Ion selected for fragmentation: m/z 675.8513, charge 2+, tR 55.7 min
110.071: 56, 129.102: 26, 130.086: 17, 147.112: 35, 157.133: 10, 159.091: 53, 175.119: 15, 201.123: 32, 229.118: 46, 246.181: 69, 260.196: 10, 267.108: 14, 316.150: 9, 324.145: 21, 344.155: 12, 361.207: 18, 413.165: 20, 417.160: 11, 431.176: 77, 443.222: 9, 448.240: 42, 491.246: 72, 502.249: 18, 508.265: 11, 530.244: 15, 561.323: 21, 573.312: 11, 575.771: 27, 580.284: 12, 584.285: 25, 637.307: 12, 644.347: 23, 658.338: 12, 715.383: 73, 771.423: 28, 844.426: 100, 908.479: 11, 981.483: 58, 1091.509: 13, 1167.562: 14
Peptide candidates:
  SGAQVHPEGVELK: 0.90
PTMs: none
Elemental formula: C58H95N17O20
Theoretical neutral mass: 1349.6939 Da
Backbone bonds with an ion: 5 of 12
Protein match: Guanine nucleotide-exchange factor SEC12 (Preb, Q9WUQ2)
Residues: 128-140
Protein's organism: Mus musculus
Fragment annotation:
mz,ion
147.112,y1
260.196,y2
771.423,y7
908.479,y8
344.155,b4
443.222,b5
580.284,b6
1091.509,b11
129.102,y1-H2O
130.086,y1-NH3
110.071,immonium H
Likely interfering peptide: ALWHEAAQAQAR [z=2] - y1 175.119, b4 508.265, y5 573.312, b5 637.307, y6 644.347, y7 715.383, y8 844.426, y9 981.483, y10 1167.562

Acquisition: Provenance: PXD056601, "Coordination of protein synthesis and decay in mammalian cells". Biological source: Mus musculus. The enzyme used for digestion was trypsin. Peptides were fragmented with HCD and the spectra were recorded on Orbitrap Exploris 480.